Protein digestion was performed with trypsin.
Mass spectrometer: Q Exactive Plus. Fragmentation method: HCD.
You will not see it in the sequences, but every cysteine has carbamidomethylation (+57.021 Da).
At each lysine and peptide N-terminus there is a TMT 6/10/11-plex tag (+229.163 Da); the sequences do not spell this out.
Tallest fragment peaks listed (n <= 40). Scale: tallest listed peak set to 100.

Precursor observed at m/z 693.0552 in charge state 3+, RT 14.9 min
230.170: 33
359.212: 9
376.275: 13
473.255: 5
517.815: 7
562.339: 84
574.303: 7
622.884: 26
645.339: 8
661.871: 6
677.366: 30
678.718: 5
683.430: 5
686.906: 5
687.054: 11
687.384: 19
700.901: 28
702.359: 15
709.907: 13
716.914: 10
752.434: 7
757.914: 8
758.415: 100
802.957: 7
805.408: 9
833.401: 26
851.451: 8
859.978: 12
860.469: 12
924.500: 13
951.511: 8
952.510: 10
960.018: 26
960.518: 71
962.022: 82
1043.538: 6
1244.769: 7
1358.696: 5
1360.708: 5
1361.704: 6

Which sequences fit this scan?
ENTAGMPLKN[+0.9840]GEK, probability 0.99

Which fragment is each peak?
whole tag (230.170); b(1) (359.212); y(1) (376.275); b(2) (473.255); y(5)^2 (517.815); y(3) (562.339); b(3) (574.303); y(7)^2 (622.884); b(4) (645.339); y(4) (677.366); internal PLKN[+0.9840] (683.430); precursor-H2O^3 (687.054); precursor-NH3^3 (687.384); b(9)^2 (700.901); b(5) (702.359); y(9)^2 (716.914); y(10)^2 (752.434); b(10)^2 (758.415); y(11)^2 (802.957); a(6) (805.408); b(6) (833.401); b(12)^2 (851.451); y(12)^2 (859.978); b(8) (1043.538); y(7) (1244.769)

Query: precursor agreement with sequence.
A theoretical m/z of 693.0571 puts the error at -2.7 ppm.